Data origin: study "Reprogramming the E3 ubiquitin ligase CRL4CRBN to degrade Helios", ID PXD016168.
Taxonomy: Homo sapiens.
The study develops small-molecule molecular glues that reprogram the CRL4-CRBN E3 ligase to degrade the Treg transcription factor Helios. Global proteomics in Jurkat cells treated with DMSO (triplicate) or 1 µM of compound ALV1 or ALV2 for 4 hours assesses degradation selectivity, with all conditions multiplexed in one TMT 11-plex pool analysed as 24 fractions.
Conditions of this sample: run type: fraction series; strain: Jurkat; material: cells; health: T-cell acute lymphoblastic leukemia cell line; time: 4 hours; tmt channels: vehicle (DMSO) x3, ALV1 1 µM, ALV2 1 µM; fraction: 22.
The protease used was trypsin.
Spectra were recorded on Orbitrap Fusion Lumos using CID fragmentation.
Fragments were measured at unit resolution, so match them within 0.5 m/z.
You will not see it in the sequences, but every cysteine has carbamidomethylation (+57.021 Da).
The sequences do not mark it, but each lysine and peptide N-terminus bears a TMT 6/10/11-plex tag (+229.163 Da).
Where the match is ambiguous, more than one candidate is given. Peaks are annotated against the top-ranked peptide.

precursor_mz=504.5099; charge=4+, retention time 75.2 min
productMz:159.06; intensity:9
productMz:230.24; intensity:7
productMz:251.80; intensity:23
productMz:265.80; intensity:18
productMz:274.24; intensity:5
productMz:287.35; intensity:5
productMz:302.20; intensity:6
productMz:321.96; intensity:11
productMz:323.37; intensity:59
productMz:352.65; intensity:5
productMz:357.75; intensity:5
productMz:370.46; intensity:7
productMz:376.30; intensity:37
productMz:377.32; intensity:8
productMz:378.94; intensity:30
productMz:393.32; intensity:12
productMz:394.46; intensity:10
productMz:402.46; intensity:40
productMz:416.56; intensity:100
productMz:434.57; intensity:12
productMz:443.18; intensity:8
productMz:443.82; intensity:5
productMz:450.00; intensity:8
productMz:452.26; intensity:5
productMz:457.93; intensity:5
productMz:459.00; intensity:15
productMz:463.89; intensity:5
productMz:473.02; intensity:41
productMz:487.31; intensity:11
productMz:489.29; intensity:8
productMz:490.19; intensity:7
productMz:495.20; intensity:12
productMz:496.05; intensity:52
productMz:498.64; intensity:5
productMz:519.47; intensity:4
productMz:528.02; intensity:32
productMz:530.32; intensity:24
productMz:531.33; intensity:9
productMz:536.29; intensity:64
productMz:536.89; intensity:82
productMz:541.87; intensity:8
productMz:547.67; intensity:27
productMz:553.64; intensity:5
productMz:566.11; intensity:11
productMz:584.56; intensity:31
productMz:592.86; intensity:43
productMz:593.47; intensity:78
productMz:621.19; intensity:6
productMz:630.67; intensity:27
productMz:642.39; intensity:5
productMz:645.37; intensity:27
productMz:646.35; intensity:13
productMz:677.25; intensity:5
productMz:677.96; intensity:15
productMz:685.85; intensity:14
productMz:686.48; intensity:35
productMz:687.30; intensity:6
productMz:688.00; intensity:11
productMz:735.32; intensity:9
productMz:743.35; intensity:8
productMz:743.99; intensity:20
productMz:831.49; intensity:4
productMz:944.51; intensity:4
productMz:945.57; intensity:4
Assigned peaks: 376.30: y1+; 642.39: y3+; 321.96: y3++; 378.94: y4++; 443.18: y5++; 536.29: y6++; 592.86: y7++; 685.85: y8++; 743.35: y9++; 496.05: y9+++; 393.32: b1+; 530.32: b2+; 265.80: b2++; 645.37: b3+; 323.37: b3++; 831.49: b4+; 416.56: b4++; 944.51: b5+; 473.02: b5++; 566.11: b6++; 630.67: b7++; 547.67: b10+++; 487.31: y2-H2O+; 463.89: b5-H2O++; 159.06: imm. W; 377.32: y1+ isotope; 531.33: b2+ isotope; 646.35: b3+ isotope
Likeliest peptide: YHDWLWENHEK (confidence 99%)
Elemental formula: C89[13C]8H133N21[15N]2O24
Theoretical neutral mass: 2014.0103 Da
Error: +0.1 ppm
Intensity explained: 56%
Bonds covered: 9 of 10
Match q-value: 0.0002
Taxon: Homo sapiens
Order taken from the database: H9-E10